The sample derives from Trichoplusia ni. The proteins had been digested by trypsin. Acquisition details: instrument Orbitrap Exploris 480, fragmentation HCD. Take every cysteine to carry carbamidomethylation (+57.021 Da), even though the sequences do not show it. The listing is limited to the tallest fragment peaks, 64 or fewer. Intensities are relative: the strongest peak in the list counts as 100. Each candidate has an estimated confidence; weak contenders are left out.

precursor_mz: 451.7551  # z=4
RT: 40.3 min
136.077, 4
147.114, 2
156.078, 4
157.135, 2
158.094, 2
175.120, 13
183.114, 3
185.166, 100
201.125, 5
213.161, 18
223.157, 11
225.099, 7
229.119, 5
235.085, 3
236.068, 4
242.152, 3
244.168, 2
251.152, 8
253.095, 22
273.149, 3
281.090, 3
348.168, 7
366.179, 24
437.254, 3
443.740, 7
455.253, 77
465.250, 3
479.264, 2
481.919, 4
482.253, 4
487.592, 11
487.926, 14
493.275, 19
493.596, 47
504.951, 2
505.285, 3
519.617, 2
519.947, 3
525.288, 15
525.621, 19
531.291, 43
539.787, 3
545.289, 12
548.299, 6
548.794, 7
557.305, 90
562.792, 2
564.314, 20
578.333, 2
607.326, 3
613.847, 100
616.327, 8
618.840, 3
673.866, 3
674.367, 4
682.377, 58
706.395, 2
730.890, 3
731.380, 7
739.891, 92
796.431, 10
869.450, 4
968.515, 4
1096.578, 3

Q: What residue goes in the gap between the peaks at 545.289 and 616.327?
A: The step is 71.038; alanine (A) has residue mass 71.037 and matches it.

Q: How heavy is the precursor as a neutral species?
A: It is 1802.991 Da, since (m/z − 1.00728) × 4 gives that value.

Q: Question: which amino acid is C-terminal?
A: R = arginine.

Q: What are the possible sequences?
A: {"LVIDHIQVNRAPCLR": "99%"}

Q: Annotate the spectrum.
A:
- 175.120: y1
- 545.289: y4
- 273.149: y4++
- 616.327: y5
- 443.740: y7++
- 493.275: y8++
- 557.305: y9++
- 613.847: y10++
- 682.377: y11++
- 455.253: y11+++
- 739.891: y12++
- 493.596: y12+++
- 796.431: y13++
- 531.291: y13+++
- 564.314: y14+++
- 213.161: b2
- 578.333: b5
- 158.094: y1-NH3
- 869.450: y7-NH3
- 968.515: y8-NH3
- 1096.578: y9-NH3
- 548.794: y9-NH3++
- 673.866: y11-NH3++
- 730.890: y12-H2O++
- 731.380: y12-NH3++
- 185.166: a2
- 201.125: internal-ID-CO
- 223.157: internal-HI-CO
- 225.099: internal-DH-CO
- 229.119: internal-ID
- 242.152: internal-IQ
- 251.152: internal-HI
- 253.095: internal-DH
- 366.179: internal-IDH
- 465.250: internal-VIDH
- 479.264: internal-IDHI
- 674.367: y11-NH3++ isotope

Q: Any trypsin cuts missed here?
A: 1, after R10.

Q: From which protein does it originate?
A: Large ribosomal subunit protein uL22 (LOC113503318, A0A7E5WJV7), residues 112 to 126.

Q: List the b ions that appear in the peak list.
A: b2 and b5.